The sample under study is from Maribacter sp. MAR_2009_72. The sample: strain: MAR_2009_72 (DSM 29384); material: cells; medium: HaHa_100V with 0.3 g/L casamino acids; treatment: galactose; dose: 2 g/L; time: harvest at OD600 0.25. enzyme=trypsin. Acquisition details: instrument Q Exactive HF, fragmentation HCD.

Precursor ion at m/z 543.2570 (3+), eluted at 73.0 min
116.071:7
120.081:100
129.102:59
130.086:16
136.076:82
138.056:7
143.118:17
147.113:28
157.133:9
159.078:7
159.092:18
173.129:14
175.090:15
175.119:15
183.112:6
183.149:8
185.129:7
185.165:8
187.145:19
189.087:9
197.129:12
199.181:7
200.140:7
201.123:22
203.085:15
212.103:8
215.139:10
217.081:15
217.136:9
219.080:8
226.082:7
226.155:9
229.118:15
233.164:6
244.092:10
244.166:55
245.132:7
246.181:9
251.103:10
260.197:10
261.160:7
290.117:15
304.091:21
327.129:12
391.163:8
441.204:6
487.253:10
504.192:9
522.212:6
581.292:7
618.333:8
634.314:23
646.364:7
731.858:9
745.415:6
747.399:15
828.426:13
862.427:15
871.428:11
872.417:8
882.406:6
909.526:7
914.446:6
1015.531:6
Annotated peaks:
imm(F): 120.081
y1-H2O: 129.102
y1-NH3: 130.086
y1: 147.113
b2: 219.080
y2-H2O: 226.155
y2: 244.166
b3: 290.117
int FQD: 391.163
y4: 487.253
b5-H2O: 504.192
b5: 522.212
y5: 634.314
y6: 747.399
y7: 862.427
Rank 1: AM(+15.99)AMTMLDLFQDPK
Confidence: likely
Other contenders: AMAM(+15.99)TMLDLFQDPK (long shot)